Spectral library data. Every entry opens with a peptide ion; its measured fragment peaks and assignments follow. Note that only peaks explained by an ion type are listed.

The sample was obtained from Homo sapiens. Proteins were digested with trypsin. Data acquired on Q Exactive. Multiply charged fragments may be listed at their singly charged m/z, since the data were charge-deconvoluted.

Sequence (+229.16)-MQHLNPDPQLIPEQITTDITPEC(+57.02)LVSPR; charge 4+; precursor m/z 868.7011
```text
  1065.53;100 b7
  1290.64;80 b9
  957.48;69 y8
  853.45;67 b5
  1403.73;50 b10
  355.16;37 int(PEQ)
  1058.53;35 y9
  1516.82;24 b11
  739.41;19 b4
  227.10;19 int(PE)
  339.20;18 int(PQL)
  731.39;15 y6
  1375.73;14 a10
  359.20;12 y3
  626.33;12 b3
  226.12;12 int(PQ)
  1171.61;11 y10
  1262.65;11 a9
  1387.69;10 y12
  468.25;9 int(IPEQ)
  1286.64;9 y11
  199.11;8 int(TP)
  1488.73;8 y13
  860.43;8 y7
  489.27;7 b2
  387.13;7 int(PEC(+57.02))
  272.17;6 y2
  581.80;6 b8^2+
  500.22;5 int(PEC(+57.02)L)
  458.27;4 y4
  230.17;3 whole tag
  598.33;3 a3
  475.76;3 b6^2+
  452.29;3 int(PQLI)
  175.12;2 y1
  438.20;2 int(PDPQ)
  551.28;2 int(PDPQL)
  571.35;2 y5
  825.46;2 a5
  255.14;2 y2-NH3
  185.09;2 int(SP)
  569.29;2 int(PEQIT)
  431.21;2 int(ITTD)
  242.15;2 int(QL)
  750.40;1 b11-NH3^2+
  214.15;1 int(QL-CO)
  636.82;1 b9-H2O^2+
  213.09;1 int(PD)
  479.24;1 y8^2+
```
Reliability: 99%

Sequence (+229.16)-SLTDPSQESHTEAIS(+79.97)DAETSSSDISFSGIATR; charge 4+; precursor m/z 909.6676
```text
  838.44;100 y8
  646.36;94 b4
  1909.90;88 b16-H3PO4
  1612.76;75 b13
  1541.72;48 b12
  1980.93;46 b17-H3PO4
  751.41;34 y7
  2109.98;33 b18-H3PO4
  604.34;32 y6
  951.52;28 y9
  1240.61;22 y12
  230.17;22 whole tag
  1066.55;19 y10
  1523.71;17 b12-H2O
  347.20;16 y3
  175.12;14 y1
  1412.68;14 b11
  1087.54;13 b8
  1725.84;13 b14
  1327.64;12 y13
  517.31;12 y5
  1153.58;12 y11
  1174.57;10 b9
  1428.70;9 y14
  830.45;8 b6
  531.33;8 b3
  110.07;6 Imm-H
  442.28;5 y4-H2O
  213.09;4 int(DP)
  656.32;4 b10^2+
  276.17;3 y2
```
Reliability: 98%